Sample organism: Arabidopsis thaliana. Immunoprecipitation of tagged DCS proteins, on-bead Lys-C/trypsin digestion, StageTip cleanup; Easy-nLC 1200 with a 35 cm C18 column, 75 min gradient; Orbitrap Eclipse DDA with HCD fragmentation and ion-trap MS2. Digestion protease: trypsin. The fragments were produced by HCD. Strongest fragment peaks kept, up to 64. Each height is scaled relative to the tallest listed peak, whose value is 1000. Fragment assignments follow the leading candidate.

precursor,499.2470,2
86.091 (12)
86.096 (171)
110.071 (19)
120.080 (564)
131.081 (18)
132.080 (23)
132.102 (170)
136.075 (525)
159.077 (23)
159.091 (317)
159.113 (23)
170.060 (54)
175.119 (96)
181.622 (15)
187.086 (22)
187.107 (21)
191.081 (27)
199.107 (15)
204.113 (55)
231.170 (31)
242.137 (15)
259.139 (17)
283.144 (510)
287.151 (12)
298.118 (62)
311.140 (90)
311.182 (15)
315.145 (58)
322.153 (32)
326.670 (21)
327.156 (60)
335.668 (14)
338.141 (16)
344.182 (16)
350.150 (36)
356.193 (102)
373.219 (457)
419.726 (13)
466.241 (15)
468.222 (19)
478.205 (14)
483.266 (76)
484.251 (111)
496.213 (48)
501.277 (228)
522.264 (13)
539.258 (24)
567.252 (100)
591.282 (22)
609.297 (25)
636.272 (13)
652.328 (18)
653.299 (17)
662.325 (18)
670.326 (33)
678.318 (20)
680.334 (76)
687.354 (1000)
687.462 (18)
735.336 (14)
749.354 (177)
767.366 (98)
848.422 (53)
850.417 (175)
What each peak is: 175.119 y1 +R, 373.219 y3 +PT, 501.277 y4 +Q, 687.354 y5 +W, 344.182 y5++, 850.417 y6 +Y, 311.140 b2 +FY, 259.139 y2-NH3, 356.193 y3-NH3, 483.266 y4-H2O, 484.251 y4-NH3, 242.137 y4-H2O++, 670.326 y5-NH3, 335.668 y5-NH3++, 283.144 a2, 199.107 internal PT, 287.151 internal WQ-CO, 315.145 internal WQ, 322.153 internal YW-CO, 350.150 internal YW, 478.205 internal YWQ, 120.080 imm F, 136.075 imm Y, 159.091 imm W
Sequence: FYWQPTR
Estimated confidence: 99%
Modified residues: none
Calculated monoisotopic mass: 996.4818 Da
Mass error: -2.3 ppm
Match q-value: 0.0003
Measured neutral mass: 996.479 Da
Order not fixed by the main ion series: P5-T6